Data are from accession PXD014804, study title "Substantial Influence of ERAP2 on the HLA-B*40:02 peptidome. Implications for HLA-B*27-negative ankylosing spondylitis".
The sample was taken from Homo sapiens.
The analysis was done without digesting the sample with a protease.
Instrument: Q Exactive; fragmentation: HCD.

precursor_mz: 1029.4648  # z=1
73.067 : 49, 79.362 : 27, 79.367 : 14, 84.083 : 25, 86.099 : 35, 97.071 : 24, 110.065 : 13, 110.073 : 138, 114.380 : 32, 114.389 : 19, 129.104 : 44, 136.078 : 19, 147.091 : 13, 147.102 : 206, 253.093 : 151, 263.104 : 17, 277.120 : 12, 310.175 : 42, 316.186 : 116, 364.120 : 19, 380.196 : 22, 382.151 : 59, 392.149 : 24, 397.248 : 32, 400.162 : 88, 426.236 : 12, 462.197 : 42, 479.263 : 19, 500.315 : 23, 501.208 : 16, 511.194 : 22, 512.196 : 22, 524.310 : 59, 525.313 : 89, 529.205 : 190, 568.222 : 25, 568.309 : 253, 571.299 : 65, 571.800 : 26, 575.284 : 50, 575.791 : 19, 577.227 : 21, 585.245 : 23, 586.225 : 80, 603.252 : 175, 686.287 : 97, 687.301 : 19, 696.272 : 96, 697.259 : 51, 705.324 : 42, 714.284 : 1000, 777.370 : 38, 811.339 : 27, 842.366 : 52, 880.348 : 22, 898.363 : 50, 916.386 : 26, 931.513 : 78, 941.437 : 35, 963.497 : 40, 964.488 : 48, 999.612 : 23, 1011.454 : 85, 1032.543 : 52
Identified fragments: 86.099 [imm(L/I)], 110.073 [imm(H)], 253.093 [b(2)], 263.104 [int. DF], 277.120 [int. FE], 316.186 [y(3)], 400.162 [b(3)], 426.236 [y(4)-H2O], 462.197 [int. FEGQ], 501.208 [a(4)], 511.194 [b(4)-H2O], 529.205 [b(4)], 586.225 [b(5)], 686.287 [a(6)], 696.272 [b(6)-H2O], 697.259 [b(6)-NH3], 714.284 [b(6)], 777.370 [y(7)], 811.339 [b(7)], 880.348 [b(8)-H2O], 898.363 [b(8)], 1011.454 [precursor-H2O]
ID: HDFEGQPSL [0.99]
Modified residues: none | Formula: C45H64N12O16 | Calculated mass: 1028.4563 Da | Precursor error: +1.2 ppm | Intensity explained: 55% | Bonds covered: 7 of 8 | From protein: Mothers against decapentaplegic homolog 4 (SMAD4, Q13485) | Position in protein: 164-172 | Taxon: Homo sapiens | Precursor neutral mass: 1028.458 Da